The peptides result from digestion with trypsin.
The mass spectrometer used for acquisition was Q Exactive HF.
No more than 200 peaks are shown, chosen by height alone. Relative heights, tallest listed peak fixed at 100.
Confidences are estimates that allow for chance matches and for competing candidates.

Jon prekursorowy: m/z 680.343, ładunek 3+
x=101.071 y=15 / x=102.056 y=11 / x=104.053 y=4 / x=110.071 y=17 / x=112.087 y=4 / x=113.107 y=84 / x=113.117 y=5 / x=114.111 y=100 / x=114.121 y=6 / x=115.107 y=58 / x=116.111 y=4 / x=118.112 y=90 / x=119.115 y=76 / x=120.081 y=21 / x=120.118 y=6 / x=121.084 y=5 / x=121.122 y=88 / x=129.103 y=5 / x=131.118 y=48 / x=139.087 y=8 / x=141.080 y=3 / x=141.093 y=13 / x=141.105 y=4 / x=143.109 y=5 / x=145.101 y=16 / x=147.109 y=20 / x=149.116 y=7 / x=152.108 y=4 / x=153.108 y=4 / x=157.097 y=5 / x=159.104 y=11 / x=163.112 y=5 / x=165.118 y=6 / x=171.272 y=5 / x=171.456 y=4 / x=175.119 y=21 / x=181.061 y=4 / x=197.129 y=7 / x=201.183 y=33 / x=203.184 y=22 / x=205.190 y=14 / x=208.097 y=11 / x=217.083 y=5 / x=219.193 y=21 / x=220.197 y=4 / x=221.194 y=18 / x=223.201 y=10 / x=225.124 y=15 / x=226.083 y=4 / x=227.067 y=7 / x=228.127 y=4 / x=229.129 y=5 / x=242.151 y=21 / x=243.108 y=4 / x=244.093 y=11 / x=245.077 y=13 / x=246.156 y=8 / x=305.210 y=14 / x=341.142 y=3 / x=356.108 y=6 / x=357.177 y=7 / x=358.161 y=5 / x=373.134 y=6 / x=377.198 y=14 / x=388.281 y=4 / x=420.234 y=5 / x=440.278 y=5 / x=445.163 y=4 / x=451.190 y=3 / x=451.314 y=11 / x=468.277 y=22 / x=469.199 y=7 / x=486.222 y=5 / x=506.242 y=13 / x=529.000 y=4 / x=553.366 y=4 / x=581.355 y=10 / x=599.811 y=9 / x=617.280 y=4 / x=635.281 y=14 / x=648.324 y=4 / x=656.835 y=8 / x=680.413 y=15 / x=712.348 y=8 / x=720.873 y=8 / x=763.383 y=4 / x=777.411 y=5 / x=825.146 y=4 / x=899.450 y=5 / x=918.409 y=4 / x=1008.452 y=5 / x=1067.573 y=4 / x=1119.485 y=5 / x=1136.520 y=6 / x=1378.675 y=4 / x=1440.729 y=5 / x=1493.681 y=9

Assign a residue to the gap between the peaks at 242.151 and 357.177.
The interval measures 115.026 and matches aspartate (D), residue mass 115.027.

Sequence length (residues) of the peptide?
Its length is 14 residues.

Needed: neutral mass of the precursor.
The value is 2038.007 Da, the product of (m/z − 1.00728) and 3.

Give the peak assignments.
reporter = 114.111, reporter = 118.112, reporter = 121.122, reporter = 113.107, reporter = 119.115, reporter = 115.107, y(1) = 175.119, b(2) = 242.151, b(2)-NH3 = 225.124, immonium Q = 101.071, y(5) = 635.281, y(3) = 377.198, y(4) = 506.242, immonium E = 102.056, y(7)^2+ = 599.811, y(2) = 246.156, y(8)^2+ = 656.835, y(9)-NH3^2+ = 712.348, y(9)^2+ = 720.873, b(4)-NH3 = 469.199, b(3) = 357.177, reporter = 114.121, reporter = 120.118, internal-QDE = 373.134, reporter = 113.117, y(9) = 1440.729, y(2)-NH3 = 229.129, y(12)^2+ = 899.450, b(4) = 486.222, internal-DEI = 358.161, y(10)^2+ = 777.411, reporter = 116.111, y(5)-H2O = 617.280, immonium M = 104.053, y(8)-NH3^2+ = 648.324, y(6) = 1067.573, immonium R-NH3 = 112.087

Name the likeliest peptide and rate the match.
LQDEIQNMK[iTRAQ8plex]EEMAR
P(correct): 0.99
Not ruled out: nothing close